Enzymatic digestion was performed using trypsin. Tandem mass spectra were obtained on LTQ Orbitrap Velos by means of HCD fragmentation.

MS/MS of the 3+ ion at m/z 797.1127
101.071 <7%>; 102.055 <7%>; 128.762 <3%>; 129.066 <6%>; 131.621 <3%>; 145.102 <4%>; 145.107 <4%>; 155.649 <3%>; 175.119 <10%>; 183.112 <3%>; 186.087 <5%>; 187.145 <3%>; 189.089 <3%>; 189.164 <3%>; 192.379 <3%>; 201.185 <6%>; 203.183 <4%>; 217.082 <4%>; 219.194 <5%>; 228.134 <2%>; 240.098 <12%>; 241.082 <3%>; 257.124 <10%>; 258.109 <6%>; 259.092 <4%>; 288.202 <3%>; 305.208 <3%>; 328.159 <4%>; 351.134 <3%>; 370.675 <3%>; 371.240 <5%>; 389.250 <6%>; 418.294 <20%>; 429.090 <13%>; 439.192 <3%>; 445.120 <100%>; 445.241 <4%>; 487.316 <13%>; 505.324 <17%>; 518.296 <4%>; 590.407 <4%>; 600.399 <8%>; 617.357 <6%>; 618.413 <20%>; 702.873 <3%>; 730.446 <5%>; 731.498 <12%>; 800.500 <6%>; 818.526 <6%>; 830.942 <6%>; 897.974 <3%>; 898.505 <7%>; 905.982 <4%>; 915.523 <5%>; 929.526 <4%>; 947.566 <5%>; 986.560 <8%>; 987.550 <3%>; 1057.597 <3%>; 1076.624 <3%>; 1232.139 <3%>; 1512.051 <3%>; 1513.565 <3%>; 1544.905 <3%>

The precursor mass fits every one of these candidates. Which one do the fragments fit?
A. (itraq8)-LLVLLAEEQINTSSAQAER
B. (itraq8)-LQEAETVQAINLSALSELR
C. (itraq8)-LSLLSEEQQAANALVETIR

(C)

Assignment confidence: firm, 99%
Assigned peaks:
  101.071 imm. Q
  102.055 imm. E
  175.119 y1
  257.124 internal AAN
  288.202 y2
  305.208 whole tag
  328.159 internal QQA
  371.240 y3-H2O
  389.250 y3
  418.294 b1
  487.316 b2-H2O
  505.324 b2
  518.296 y4
  590.407 a3
  600.399 b3-H2O
  617.357 y5
  618.413 b3
  730.446 y6
  731.498 b4
  818.526 b5
  898.505 y8-NH3
  915.523 y8
  947.566 b6
  986.560 y9
  987.550 y9 isotope
  1057.597 y10
  1076.624 b7